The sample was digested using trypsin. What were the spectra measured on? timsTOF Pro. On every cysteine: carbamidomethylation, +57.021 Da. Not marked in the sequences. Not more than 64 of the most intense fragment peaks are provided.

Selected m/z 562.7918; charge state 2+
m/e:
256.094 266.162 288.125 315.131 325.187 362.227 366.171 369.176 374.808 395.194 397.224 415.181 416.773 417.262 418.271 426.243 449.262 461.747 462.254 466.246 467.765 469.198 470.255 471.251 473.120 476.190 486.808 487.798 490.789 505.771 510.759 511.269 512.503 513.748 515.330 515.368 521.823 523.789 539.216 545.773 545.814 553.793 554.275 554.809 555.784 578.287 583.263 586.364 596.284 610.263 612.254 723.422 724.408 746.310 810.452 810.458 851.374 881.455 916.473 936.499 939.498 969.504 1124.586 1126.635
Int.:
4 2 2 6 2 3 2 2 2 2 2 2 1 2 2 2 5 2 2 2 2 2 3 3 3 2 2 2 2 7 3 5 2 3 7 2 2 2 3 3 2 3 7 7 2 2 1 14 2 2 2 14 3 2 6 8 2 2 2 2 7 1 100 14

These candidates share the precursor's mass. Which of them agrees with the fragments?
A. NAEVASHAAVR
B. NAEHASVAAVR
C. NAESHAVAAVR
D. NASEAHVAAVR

NAESHAVAAVR, labeled C. Looking at matched b and y ions, we get 5 for A, 7 for B, 10 for C and 6 for D.

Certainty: 0.99
Peaks accounted for:
315.131 b3
397.224 y8-NH3^2
461.747 y9-NH3^2
470.255 y9^2
505.771 y10^2
515.330 y5
539.216 b5
553.793 parent-H2O^2
554.275 parent-NH3^2
586.364 y6
610.263 b6
723.422 y7
810.458 y8
939.498 y9
1124.586 parent